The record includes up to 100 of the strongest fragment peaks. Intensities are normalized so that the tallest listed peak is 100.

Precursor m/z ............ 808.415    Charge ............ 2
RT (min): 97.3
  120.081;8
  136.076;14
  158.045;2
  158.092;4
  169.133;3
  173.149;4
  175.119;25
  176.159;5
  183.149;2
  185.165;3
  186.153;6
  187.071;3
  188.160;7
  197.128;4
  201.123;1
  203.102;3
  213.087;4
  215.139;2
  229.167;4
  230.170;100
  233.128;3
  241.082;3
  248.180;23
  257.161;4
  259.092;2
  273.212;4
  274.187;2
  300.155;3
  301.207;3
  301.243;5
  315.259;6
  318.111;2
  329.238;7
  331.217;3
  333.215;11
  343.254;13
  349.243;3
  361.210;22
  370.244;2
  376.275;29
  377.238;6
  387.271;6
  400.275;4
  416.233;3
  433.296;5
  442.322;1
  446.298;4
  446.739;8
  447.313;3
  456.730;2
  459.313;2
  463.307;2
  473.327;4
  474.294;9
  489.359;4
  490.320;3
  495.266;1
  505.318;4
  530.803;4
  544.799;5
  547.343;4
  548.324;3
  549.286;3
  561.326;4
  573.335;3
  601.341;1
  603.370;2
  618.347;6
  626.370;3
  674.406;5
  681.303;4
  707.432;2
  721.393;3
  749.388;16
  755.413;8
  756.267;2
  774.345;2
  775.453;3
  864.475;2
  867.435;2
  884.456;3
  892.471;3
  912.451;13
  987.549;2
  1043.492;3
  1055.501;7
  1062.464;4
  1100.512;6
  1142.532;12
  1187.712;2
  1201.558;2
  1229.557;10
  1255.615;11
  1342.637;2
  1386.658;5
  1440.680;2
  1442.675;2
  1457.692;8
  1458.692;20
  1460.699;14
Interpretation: (+229.16)-MISGMYMGELVR (confidence 0.99)
Calculated monoisotopic mass: 1614.8135 Da
Precursor neutral mass: 1614.815 Da
Order not shown by the fragments: none
Peak identities: 175.119 (y1), 274.187 (y2), 387.271 (y3), 573.335 (y5), 867.435 (y7), 1055.501 (y9), 1142.532 (y10), 1255.615 (y11), 361.210 (b1), 474.294 (b2), 561.326 (b3), 618.347 (b4), 749.388 (b5), 912.451 (b6), 1043.492 (b7), 1100.512 (b8), 1229.557 (b9), 1342.637 (b10), 158.092 (y1-NH3), 257.161 (y2-NH3), 370.244 (y3-NH3), 333.215 (a1), 446.298 (a2), 721.393 (a5), 884.456 (a6), 1201.558 (a9), 300.155 (GEL internal), 318.111 (MGE internal), 136.076 (Imm-Y), 230.170 (tag ion)

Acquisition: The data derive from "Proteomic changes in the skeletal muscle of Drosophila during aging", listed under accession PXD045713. The sample derives from Drosophila melanogaster. Sample details: run type: fraction series; strain: w1118; material: thorax (skeletal muscle), male; mixed conditions: age 1 week and 8 weeks; fraction: 8. The protein sample was treated with trypsin for digestion. Spectra from Orbitrap Fusion, fragmentation method HCD.